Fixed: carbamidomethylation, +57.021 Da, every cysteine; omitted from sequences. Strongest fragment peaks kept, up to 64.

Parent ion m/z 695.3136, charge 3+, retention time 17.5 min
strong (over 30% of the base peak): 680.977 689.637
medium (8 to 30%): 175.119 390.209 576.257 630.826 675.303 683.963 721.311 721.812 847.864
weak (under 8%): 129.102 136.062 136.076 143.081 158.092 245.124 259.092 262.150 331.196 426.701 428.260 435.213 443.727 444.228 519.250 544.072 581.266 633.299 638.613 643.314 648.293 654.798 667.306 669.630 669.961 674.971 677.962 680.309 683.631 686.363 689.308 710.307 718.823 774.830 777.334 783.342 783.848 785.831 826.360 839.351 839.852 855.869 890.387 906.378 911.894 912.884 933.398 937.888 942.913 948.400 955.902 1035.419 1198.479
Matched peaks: 175.12: y1 +R; 262.15: y2 +S; 390.21: y3 +Q; 519.25: y4 +E; 648.29: y5 +E; 777.33: y6 +E; 906.38: y7 +E; 1035.42: y8 +E; 1198.48: y9 +Y; 721.31: y11(2+) +SR; 785.83: y12(2+) +E; 576.26: y13(3+) +R; 643.31: b5; 443.73: b7(2+) +SR; 718.82: b11(2+); 783.34: b12(2+) +E; 847.86: b13(2+) +E; 911.89: b14(2+) +Q; 158.09: y1-NH3; 245.12: y2-NH3; 912.88: y14-NH3(2+); 948.40: y15-NH3(2+); 435.21: b7-NH3(2+); 581.27: b9-NH3(2+); 710.31: b11-NH3(2+); 774.83: b12-NH3(2+); 839.35: b13-NH3(2+); 689.31: precursor-H2O(3+); 689.64: precursor-NH3(3+); 259.09: internal-EE; 136.08: Imm-Y; 444.23: b7(2+) 13C; 721.81: y11(2+) 13C; 783.85: b12(2+) 13C; 839.85: b13-NH3(2+) 13C
Putative peptide: [Carbamyl]-KADRESRYEEEEEQSR
Assignment confidence: 0.99
Calculated monoisotopic mass: 2082.9203 Da
Mass error: -0.6 ppm
Matched intensity: 56%
Protein: FACT complex subunit SPT16 (SUPT16H, Q9Y5B9)
Protein positions: 999-1014
Taxon: Homo sapiens
Order not fixed by the main ion series: K1-D3, S6-R7

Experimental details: The specimen is from Homo sapiens. Sample details: clinical group: histologically normal; time: fetal; material: testis; extract: basic reversed-phase peptide fractionation; method: basic reversed-phase fractionation, LTQ Orbitrap Elite; fraction: 19. Enzyme used for proteolysis: trypsin. Fragmentation type: HCD.